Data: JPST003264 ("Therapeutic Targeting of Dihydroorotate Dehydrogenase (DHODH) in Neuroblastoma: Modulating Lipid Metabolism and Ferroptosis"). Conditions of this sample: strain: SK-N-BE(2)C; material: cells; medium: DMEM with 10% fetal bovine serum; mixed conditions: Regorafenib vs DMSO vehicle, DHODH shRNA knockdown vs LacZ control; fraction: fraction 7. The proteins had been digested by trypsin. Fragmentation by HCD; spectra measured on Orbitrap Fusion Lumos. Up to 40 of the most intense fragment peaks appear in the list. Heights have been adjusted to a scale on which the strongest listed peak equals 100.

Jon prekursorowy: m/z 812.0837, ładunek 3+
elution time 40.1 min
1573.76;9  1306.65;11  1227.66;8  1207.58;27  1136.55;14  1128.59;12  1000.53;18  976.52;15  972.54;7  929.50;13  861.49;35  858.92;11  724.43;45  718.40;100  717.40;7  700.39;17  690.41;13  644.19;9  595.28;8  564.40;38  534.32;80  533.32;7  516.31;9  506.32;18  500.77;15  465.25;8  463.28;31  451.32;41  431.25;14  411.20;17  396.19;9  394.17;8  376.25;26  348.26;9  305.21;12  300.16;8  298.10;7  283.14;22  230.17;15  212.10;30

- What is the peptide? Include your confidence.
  {"[TMTpro]-ASAPSPNAQVAC[Carbamidomethyl]DHC[Carbamidomethyl]LK[TMTpro]": "confident"}

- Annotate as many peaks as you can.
  y(1): 451.32
y(2): 564.40
y(3): 724.43
y(4): 861.49
y(4)(2+): 431.25
y(5): 976.52
y(6): 1136.55
y(7): 1207.58
y(8): 1306.65
y(12)(2+): 858.92
b(1): 376.25
b(2): 463.28
b(3): 534.32
b(5): 718.40
b(7): 929.50
b(8): 1000.53
b(9): 1128.59
b(10): 1227.66
b(13): 1573.76
b(3)-18: 516.31
b(5)-18: 700.39
a(1): 348.26
a(3): 506.32
a(5): 690.41
a(8): 972.54
int. PN: 212.10
int. PNA: 283.14
int. HC[Carbamidomethyl]: 298.10
int. PSPN: 396.19
int. PNAQ: 411.20
int. PSPNAQ: 595.28
tag ion: 305.21